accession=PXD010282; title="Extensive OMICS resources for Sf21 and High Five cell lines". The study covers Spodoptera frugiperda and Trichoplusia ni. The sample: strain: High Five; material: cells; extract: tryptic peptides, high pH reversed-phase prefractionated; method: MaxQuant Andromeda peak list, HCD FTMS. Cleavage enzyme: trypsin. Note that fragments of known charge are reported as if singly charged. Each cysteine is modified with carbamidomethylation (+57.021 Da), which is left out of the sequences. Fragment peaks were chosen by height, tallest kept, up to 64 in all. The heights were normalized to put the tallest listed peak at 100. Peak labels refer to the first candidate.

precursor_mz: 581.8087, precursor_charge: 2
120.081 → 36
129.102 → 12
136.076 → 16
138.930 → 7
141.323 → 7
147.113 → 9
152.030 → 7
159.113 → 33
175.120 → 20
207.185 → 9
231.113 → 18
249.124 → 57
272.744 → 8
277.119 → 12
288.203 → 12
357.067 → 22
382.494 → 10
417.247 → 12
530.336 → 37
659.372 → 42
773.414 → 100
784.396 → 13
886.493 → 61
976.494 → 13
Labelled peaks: 175.120 -> y1, 288.203 -> y2, 417.247 -> y3, 530.336 -> y4, 659.372 -> y5, 773.414 -> y6, 886.493 -> y7, 277.119 -> b2, 249.124 -> a2, 120.081 -> F immonium
Candidates, best first: {"EFLNELEIR": 0.99}
Modified residues: none
Molecular formula: C52H83N13O17
Calculated monoisotopic mass: 1161.6030 Da
Precursor error: -0.1 ppm
Share of listed intensity explained: 68%
Backbone bonds with an ion: 7 of 8
Observed mass: 1161.603 Da
Order not fixed by the main ion series: E1-F2